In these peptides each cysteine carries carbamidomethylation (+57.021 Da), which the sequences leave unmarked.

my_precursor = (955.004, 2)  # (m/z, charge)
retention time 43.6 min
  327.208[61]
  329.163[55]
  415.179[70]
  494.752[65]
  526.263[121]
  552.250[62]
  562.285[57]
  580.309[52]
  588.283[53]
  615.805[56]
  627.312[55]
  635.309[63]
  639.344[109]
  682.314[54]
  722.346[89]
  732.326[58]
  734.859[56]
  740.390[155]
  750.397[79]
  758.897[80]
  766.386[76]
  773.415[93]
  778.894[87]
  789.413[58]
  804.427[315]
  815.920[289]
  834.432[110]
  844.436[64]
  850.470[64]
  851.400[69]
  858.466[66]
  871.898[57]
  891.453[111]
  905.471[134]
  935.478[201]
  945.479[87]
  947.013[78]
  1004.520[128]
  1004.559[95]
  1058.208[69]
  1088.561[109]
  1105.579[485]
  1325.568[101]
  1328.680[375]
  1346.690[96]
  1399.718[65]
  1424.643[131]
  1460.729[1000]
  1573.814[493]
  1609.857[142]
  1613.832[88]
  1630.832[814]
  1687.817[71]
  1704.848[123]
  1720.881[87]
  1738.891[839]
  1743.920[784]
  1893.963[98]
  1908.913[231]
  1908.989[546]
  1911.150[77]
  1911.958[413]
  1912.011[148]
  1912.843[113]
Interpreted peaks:
PQSVN internal	526.263
y5-NH3+	562.285
PQSVNI internal	639.344
b15++	758.897
y7+	804.427
b16++	815.920
b8+	834.432
b9+	891.453
y8+	905.471
b11+	1105.579
b14-H2O+	1399.718
b16+	1630.832
y16-H2O+	1720.881
y16+	1738.891
b17+	1743.920
precursor+	1908.989
Interpretation: AVPVCGHLGLTPQSVNIF - probable
Calculated monoisotopic mass: 1907.9928 Da; Intensity explained: 44%; Bond coverage: 8 of 17; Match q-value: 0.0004; From protein: 3-methyl-2-oxobutanoate hydroxymethyltransferase (panB, Q8X929); Protein positions: 130-147; Protein's organism: Escherichia coli; Specificity: one end was not made by the enzyme; Residues the ladder does not order: A1-V2, P3-L8, P12-V15

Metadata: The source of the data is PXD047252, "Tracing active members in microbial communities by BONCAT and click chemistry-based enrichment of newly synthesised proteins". The study covers Saccharomyces cerevisiae and Escherichia coli str. K-12 substr. W3110. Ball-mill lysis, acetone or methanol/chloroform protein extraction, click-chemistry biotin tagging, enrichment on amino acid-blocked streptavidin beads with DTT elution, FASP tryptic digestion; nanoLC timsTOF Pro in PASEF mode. The sample: extract: newly synthesised protein eluate (amino acid-blocked streptavidin beads). The peptides result from digestion with trypsin. Instrument of acquisition: Bruker Daltonics timsTOF series.